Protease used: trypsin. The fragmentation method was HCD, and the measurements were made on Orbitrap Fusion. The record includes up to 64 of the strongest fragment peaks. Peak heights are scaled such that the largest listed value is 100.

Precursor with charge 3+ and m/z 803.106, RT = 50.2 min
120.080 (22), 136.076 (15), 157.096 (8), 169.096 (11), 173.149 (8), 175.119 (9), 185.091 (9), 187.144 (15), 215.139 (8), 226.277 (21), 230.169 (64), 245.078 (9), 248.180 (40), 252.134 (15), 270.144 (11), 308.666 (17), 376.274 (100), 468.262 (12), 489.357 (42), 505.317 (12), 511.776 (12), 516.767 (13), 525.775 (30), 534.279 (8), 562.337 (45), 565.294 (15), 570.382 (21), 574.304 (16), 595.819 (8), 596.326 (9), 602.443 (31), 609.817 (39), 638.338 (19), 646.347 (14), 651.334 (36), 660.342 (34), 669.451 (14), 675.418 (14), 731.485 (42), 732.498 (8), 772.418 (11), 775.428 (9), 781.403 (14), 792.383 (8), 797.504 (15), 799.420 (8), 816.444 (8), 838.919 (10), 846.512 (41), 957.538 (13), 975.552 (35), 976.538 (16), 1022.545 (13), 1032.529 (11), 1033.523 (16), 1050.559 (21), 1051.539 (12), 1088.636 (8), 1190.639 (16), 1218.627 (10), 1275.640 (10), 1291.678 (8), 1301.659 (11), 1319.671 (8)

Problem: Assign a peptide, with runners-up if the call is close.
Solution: [TMT6plex]-DRDVTFSPATIEN[Deamidated]ELIK[TMT6plex]
Conf.: 0.99

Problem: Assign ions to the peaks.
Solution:
* 376.274 = y1+
* 230.169 = cleaved tag
* 489.357 = y2+
* 731.485 = y4+
* 846.512 = y5+
* 609.817 = b9++
* 651.334 = b10-H2O++
* 975.552 = y6+
* 660.342 = b10++
* 602.443 = y3+
* 525.775 = b7++
* 120.080 = imm. F
* 308.666 = b3++
* 1033.523 = b7-NH3+
* 574.304 = b8++
* 1190.639 = a9+
* 187.144 = int. TI-CO
* 252.134 = int. PAT-H2O
* 565.294 = b8-H2O++
* 781.403 = b12++
* 957.538 = y6-H2O+
* 516.767 = b7-H2O++
* 270.144 = int. PAT
* 1032.529 = b7-H2O+
* 1301.659 = b10-H2O+
* 169.096 = int. PA
* 1218.627 = b9+
* 838.919 = b13++
* 185.091 = int. SP
* 245.078 = int. EN[Deamidated]
* 215.139 = int. TI
* 1291.678 = a10+
* 1088.636 = y7+
* 799.420 = b5-NH3+
* 816.444 = b5+
* 157.096 = int. SP-CO
* 1319.671 = b10+

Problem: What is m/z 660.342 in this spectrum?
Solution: The m/z 660.342 peak is b10++, meaning the first 10 residues (DRDVTFSPAT), charge 2+.

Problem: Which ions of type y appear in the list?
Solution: y1, y2, y3, y4, y5, y6 and y7.